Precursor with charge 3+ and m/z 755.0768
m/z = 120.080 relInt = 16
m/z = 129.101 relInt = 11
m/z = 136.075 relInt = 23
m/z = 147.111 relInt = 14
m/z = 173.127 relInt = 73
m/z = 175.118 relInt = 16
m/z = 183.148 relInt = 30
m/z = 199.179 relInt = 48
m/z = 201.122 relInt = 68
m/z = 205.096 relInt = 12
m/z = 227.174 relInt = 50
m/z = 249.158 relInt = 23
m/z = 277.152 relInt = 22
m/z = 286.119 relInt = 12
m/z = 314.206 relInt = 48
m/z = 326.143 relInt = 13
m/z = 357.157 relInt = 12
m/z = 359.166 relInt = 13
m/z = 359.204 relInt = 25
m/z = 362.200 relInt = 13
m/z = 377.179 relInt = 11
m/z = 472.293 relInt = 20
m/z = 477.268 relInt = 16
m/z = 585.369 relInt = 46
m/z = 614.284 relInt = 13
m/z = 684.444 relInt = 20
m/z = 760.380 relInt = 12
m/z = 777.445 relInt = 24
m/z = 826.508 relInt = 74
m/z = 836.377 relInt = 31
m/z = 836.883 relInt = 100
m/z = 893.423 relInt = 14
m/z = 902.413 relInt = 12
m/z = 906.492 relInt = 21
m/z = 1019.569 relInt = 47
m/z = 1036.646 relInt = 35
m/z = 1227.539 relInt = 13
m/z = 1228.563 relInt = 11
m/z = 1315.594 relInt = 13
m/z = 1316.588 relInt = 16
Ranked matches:
1) LIIDEGGGM[Oxidation]PNNPIAAVILPSR 0.90
Modified residues: oxidation on M9
Theoretical neutral mass: 2262.2042 Da
Explained intensity: 34%
Bond coverage: 9 of 21
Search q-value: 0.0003
Annotated peaks: {"175.118": "y1", "199.179": "a2", "227.174": "b2", "326.143": "internal-PNN", "359.204": "y3", "472.293": "y4", "585.369": "y5", "684.444": "y6", "826.508": "y8", "902.413": "b9", "1036.646": "y10", "1227.539": "b12"}

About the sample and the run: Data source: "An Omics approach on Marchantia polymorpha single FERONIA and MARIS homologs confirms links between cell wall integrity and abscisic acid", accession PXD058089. The sample was taken from Marchantia polymorpha. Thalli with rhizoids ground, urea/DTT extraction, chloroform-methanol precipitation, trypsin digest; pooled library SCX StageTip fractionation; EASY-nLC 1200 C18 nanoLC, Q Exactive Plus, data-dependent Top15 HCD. The sample: run type: fraction series; material: thallus with rhizoids; pooled conditions: Tak-1, Tak-2, Mpfer-1, Mpmri-1; extract: strong cation exchange fractionation; fraction: SCX fraction 6. Proteolysis was carried out with trypsin. Spectra were acquired by HCD fragmentation; the instrument was Q Exactive Plus.